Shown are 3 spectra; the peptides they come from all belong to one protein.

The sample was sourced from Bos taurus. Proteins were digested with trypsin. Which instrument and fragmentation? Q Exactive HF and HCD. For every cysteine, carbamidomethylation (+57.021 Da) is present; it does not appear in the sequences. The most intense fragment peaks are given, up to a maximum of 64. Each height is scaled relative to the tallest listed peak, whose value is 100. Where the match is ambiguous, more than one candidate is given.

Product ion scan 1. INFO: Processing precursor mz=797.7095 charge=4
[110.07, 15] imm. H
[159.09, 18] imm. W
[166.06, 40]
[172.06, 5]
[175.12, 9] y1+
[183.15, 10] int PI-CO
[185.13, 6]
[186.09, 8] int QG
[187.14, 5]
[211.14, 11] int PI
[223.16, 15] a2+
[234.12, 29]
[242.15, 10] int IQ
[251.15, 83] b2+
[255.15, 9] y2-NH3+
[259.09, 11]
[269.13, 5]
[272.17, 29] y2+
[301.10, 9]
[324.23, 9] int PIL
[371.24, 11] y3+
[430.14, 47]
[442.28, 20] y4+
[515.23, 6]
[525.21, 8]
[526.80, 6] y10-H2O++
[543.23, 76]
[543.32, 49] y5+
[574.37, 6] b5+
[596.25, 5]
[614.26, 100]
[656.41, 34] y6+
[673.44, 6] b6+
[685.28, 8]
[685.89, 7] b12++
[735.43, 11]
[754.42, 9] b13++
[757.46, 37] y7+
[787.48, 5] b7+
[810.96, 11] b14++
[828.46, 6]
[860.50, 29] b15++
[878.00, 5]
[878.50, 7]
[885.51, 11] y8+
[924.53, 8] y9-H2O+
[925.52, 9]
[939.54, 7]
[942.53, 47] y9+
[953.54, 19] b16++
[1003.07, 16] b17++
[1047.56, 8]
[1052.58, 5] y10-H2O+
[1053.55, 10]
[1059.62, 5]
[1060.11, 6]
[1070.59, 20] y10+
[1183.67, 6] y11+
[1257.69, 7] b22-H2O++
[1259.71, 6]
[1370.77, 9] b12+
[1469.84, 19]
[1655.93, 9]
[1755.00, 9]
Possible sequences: {"IHPILVNIQDINHLVWVLQGQTLTAVPR": "99%"}

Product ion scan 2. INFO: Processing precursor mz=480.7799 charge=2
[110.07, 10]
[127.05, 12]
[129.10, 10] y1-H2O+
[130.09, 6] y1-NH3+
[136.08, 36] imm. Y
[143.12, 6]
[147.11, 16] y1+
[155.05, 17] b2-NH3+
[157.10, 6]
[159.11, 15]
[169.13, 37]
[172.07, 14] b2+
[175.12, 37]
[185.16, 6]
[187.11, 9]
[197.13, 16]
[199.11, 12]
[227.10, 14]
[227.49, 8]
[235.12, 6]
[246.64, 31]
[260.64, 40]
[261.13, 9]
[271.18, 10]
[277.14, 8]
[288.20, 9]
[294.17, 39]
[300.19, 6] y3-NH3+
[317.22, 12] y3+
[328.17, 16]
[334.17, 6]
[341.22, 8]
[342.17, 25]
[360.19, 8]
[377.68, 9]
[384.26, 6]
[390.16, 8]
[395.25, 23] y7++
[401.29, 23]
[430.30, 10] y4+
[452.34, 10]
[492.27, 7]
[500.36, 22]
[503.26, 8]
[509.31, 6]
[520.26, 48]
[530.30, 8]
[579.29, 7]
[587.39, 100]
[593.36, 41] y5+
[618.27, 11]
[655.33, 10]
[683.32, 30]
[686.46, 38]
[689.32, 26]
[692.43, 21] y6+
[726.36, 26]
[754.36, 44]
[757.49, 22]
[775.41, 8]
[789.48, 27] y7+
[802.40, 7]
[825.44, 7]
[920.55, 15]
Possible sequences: {"GNPVYLGLK": "99%"}
Apparently also in the isolation window: RHPEYAVSVLLR, 3+, precursor 480.61. Ions: y1+ 175.12, y2+ 288.20, b2+ 294.17, y3+ 401.29, y4+ 500.36, b4+ 520.26, y5+ 587.39, b5+ 683.32, y6+ 686.46, b6+ 754.36, y7+ 757.49, y8+ 920.55

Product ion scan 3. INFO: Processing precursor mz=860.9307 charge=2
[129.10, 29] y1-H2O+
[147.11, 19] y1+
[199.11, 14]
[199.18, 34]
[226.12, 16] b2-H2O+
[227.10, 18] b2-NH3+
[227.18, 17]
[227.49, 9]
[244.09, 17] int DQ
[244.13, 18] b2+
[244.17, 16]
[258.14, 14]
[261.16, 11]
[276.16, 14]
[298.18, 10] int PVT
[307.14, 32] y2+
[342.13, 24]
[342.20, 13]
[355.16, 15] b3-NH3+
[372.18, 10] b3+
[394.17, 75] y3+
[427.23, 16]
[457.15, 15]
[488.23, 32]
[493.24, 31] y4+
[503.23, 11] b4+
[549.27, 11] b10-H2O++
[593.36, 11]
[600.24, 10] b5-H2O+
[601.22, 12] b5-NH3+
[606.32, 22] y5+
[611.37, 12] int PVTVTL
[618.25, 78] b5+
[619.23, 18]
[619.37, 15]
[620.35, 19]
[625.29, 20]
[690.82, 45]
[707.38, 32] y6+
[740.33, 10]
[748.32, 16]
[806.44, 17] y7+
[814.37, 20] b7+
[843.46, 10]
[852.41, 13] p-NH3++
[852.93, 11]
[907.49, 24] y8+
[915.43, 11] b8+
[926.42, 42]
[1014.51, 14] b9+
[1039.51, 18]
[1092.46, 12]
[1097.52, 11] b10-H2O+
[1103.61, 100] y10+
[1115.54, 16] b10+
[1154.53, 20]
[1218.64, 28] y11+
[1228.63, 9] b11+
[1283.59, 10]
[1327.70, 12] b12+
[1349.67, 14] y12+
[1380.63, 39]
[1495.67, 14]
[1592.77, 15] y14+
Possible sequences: {"KDQMDPVTVTLVSCK": "99%"}

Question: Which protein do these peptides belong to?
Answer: Interleukin-1 (IL36A, A0AAA9TVE5).

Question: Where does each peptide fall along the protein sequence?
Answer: IHPILVNIQDINHLVWVLQGQTLTAVPR (27-54), KDQMDPVTVTLVSCK (55-69), GNPVYLGLK (79-87).

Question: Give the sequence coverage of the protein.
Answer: 52 out of 178 residues (29%).